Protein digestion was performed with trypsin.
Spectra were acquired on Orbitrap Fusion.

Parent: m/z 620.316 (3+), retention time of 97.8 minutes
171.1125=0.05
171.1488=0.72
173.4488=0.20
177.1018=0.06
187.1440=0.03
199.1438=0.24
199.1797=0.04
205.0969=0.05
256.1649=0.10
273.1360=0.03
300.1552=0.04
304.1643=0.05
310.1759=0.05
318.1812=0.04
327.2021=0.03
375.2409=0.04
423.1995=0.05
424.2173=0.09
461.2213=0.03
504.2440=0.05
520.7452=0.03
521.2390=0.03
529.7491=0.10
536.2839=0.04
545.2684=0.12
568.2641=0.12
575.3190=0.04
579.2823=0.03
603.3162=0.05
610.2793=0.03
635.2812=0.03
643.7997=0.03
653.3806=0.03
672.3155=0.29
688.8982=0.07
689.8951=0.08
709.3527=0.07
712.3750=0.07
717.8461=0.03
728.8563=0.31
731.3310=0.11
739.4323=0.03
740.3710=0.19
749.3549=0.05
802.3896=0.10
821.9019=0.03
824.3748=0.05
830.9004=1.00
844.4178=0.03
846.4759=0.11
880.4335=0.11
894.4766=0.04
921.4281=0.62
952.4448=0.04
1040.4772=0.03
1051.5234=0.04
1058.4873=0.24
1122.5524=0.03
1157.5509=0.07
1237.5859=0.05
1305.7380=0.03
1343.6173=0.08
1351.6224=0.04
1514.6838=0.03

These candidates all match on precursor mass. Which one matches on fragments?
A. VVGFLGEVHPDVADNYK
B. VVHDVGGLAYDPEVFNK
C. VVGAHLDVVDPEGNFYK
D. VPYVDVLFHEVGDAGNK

Select A (VVGFLGEVHPDVADNYK). Matched b and y ions per candidate: 20 for A, 4 for B, 7 for C and 3 for D.

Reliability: firm
Ion assignments: 171.1125 [internal LG]; 171.1488 [a2]; 177.1018 [internal GF-CO]; 199.1438 [b2]; 205.0969 [internal GF]; 256.1649 [b3]; 300.1552 [internal LGE]; 304.1643 [internal VGF]; 310.1759 [y2]; 318.1812 [internal GFL]; 423.1995 [internal GEVH]; 424.2173 [y3]; 461.2213 [y8++]; 520.7452 [y9-H2O++]; 521.2390 [y4-H2O]; 529.7491 [y9++]; 579.2823 [y10++]; 610.2793 [y5]; 643.7997 [y11++]; 672.3155 [y12++]; 709.3527 [y6]; 728.8563 [y13++]; 802.3896 [y14++]; 821.9019 [y15-H2O++]; 824.3748 [y7]; 830.9004 [y15++]; 880.4335 [y16++]; 921.4281 [y8]; 1040.4772 [y9-H2O]; 1058.4873 [y9]; 1157.5509 [y10]; 1343.6173 [y12]